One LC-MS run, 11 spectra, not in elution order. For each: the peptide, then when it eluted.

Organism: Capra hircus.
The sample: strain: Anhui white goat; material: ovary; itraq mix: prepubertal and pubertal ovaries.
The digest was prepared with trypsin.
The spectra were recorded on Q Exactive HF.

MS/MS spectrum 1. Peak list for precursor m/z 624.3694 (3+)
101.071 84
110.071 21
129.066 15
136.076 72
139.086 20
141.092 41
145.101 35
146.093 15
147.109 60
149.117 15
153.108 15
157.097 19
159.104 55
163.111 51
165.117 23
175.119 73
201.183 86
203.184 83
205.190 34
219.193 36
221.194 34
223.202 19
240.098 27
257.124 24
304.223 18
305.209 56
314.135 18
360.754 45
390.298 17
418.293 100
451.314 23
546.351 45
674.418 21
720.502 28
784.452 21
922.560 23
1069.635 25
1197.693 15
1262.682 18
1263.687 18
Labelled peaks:
  175.12 y1
  720.50 y3
  360.75 y3^2
  922.56 y5
  1069.64 y6
  1197.69 y7
  418.29 b1
  546.35 b2
  674.42 b3
  784.45 b4-H2O
  390.30 a1
  101.07 Q immonium
Match: (+304.21)-IQQQFSDLK(+304.21)R
ID confidence: high
Eluted at 36.7 min

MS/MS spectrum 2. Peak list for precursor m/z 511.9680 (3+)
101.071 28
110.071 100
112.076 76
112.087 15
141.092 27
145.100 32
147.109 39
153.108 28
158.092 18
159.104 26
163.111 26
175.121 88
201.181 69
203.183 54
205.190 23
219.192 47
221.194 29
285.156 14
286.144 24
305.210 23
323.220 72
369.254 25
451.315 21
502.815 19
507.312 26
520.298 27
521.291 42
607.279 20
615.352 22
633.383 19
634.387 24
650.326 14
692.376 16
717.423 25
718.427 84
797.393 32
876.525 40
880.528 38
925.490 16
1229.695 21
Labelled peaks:
  175.12 y1
  521.29 y4
  650.33 y5
  797.39 y6
  369.25 b1^2
  507.31 b3^2
  158.09 y1-NH3
  101.07 Q immonium
  112.09 R-NH3 immonium
  305.21 intact tag
Match: (+304.21)-K(+304.21)FEAFQR
ID confidence: fairly high
Eluted at 32.7 min

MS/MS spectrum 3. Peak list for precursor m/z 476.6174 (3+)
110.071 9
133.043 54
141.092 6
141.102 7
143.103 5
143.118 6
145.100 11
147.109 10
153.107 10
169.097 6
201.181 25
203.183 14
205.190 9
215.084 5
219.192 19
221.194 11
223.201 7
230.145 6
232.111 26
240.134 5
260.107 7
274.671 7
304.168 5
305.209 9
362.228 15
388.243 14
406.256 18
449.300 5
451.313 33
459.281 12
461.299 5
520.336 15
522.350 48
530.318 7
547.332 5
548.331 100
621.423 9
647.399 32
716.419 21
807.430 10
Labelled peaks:
  451.31 y1
  522.35 y2
  621.42 y3
  406.26 b1
  548.33 b3
  647.40 b4
  807.43 b5
  459.28 b2-H2O
  530.32 b3-H2O
  449.30 a2
  520.34 a3
  232.11 internal VC(+57.02)-CO
  260.11 internal VC(+57.02)
  133.04 C(cam) immonium
  305.21 intact tag
Match: (+304.21)-TAAVC(+57.02)VAK(+304.21)
ID confidence: high
Eluted at 30.5 min

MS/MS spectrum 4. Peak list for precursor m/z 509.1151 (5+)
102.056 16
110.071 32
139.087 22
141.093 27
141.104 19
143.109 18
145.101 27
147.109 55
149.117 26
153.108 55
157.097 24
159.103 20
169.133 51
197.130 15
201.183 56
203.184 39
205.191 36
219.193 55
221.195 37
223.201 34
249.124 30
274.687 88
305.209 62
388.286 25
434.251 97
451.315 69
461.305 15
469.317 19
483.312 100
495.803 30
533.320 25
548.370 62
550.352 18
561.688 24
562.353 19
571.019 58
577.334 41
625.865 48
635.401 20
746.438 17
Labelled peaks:
  451.32 y1
  548.37 y2
  274.69 y2^2
  635.40 y3
  434.25 b1
  533.32 b2
  483.31 b3^2
  571.02 b7^3
  102.06 E immonium
  305.21 intact tag
Match: (+304.21)-EVK(+304.21)PSEK(+304.21)PVSPK(+304.21)
ID confidence: high
Eluted at 27.1 min

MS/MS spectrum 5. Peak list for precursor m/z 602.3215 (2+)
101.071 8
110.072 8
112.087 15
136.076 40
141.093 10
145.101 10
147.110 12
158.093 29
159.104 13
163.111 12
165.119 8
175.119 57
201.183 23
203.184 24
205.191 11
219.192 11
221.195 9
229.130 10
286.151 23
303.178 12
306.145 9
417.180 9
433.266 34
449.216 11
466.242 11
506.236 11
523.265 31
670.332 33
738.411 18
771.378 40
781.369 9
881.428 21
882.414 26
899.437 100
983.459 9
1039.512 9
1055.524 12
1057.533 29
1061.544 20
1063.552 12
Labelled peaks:
  175.12 y1
  303.18 y3
  466.24 y4
  523.27 y5
  670.33 y6
  771.38 y7
  738.41 b4
  158.09 y1-NH3
  229.13 y2-NH3
  286.15 y3-NH3
  449.22 y4-NH3
  506.24 y5-NH3
  306.15 internal TFG
  101.07 Q immonium
  112.09 R-NH3 immonium
  136.08 Y immonium
Match: (+304.21)-QTFGYGAR
ID confidence: high
Eluted at 27.7 min

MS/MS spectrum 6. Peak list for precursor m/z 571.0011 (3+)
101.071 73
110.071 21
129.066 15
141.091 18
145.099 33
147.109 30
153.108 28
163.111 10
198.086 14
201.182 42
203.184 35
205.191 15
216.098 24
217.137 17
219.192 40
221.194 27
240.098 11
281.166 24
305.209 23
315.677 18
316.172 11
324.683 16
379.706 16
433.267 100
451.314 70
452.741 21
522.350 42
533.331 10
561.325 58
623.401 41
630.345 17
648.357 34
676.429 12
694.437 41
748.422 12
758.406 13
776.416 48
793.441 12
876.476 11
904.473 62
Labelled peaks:
  451.31 y1
  522.35 y2
  623.40 y3
  694.44 y4
  433.27 b1
  561.33 b2
  648.36 b3
  776.42 b4
  904.47 b5
  676.43 y4-H2O
  630.35 b3-H2O
  758.41 b4-H2O
  533.33 a2
  748.42 a4
  876.48 a5
  198.09 internal QS-H2O
  216.10 internal QS
  101.07 Q immonium
  305.21 intact tag
Match: (+304.21)-QQSQQIATAK(+304.21)
ID confidence: high
Eluted at 24.4 min

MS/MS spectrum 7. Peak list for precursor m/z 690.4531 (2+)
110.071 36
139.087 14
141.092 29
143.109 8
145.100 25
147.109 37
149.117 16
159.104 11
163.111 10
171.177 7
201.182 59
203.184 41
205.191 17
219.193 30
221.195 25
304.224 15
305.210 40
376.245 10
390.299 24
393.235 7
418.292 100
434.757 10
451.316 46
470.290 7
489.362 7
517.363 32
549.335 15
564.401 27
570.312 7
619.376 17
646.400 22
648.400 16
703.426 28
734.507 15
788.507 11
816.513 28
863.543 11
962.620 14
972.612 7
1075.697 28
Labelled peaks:
  451.32 y1
  564.40 y2
  734.51 y4
  863.54 y5
  962.62 y6
  418.29 b1
  517.36 b2
  646.40 b3
  703.43 b4
  816.51 b5
  390.30 a1
  489.36 a2
  305.21 intact tag
Match: (+304.21)-IVEGILK(+304.21)
ID confidence: high
Eluted at 45.5 min

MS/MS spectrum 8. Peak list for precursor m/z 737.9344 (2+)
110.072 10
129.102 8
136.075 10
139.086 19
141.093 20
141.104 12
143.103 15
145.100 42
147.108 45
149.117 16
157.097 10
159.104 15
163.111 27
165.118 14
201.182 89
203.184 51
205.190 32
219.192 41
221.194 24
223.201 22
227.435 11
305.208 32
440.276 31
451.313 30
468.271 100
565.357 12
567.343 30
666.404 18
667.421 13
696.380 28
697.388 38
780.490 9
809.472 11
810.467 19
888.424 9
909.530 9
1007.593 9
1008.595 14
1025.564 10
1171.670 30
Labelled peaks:
  451.31 y1
  565.36 y2
  666.40 y3
  1007.59 y6
  468.27 b1
  567.34 b2
  696.38 b3
  809.47 b4
  440.28 a1
  136.08 Y immonium
  305.21 intact tag
Match: (+304.21)-YVELTNK(+304.21)
ID confidence: high
Eluted at 35.5 min

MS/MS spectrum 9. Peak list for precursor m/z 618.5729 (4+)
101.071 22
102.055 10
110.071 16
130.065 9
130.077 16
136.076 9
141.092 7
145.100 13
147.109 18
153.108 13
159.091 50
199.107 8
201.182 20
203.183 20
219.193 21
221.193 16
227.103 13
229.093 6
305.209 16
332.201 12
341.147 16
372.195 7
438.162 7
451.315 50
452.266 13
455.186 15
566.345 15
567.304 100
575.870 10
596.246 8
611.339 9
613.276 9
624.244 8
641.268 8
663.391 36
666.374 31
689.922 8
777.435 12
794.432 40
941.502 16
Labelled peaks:
  451.32 y1
  566.35 y2
  663.39 y3
  332.20 y3^2
  777.44 y4
  567.30 b2
  666.37 b3
  794.43 b4
  941.50 b5
  199.11 internal PE-CO
  227.10 internal PE
  229.09 internal NN
  455.19 internal PENN
  641.27 internal PENNW
  101.07 Q immonium
  102.06 E immonium
  159.09 W immonium
  305.21 intact tag
Match: (+304.21)-FDVQFPENNWINPDK(+304.21)
ID confidence: high
Eluted at 53.8 min

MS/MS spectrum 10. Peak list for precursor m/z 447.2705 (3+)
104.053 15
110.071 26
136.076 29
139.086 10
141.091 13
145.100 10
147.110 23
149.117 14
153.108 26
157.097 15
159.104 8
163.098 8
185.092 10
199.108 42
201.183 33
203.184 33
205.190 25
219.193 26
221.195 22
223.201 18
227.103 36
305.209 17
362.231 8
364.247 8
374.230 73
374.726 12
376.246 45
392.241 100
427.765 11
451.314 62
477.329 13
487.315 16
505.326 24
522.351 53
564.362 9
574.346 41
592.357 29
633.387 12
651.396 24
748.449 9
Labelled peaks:
  451.31 y1
  522.35 y2
  651.40 y3
  748.45 y4
  374.73 y4^2
  392.24 b1
  505.33 b2
  592.36 b3
  633.39 y3-H2O
  487.32 b2-H2O
  574.35 b3-H2O
  364.25 a1
  477.33 a2
  564.36 a3
  157.10 internal SP-CO
  185.09 internal SP
  199.11 internal PE-CO
  227.10 internal PE
  305.21 intact tag
Match: (+304.21)-SISPEAK(+304.21)
ID confidence: high
Eluted at 26.1 min

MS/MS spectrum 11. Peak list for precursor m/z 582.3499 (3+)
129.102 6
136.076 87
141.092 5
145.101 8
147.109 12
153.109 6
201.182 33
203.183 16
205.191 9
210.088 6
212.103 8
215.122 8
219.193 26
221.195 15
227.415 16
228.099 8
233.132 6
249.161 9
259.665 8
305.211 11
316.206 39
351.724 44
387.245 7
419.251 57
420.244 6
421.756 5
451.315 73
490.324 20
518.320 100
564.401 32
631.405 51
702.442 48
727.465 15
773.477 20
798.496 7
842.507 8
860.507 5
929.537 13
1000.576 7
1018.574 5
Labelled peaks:
  451.32 y1
  564.40 y2
  727.47 y3
  798.50 y4
  419.25 b1
  518.32 b2
  631.41 b3
  702.44 b4
  773.48 b5
  860.51 b6
  1018.57 b8
  842.51 b6-H2O
  929.54 b7-H2O
  1000.58 b8-H2O
  490.32 a2
  136.08 Y immonium
  305.21 intact tag
Match: (+304.21)-NVLAASSAYLK(+304.21)
ID confidence: high
Eluted at 43.7 min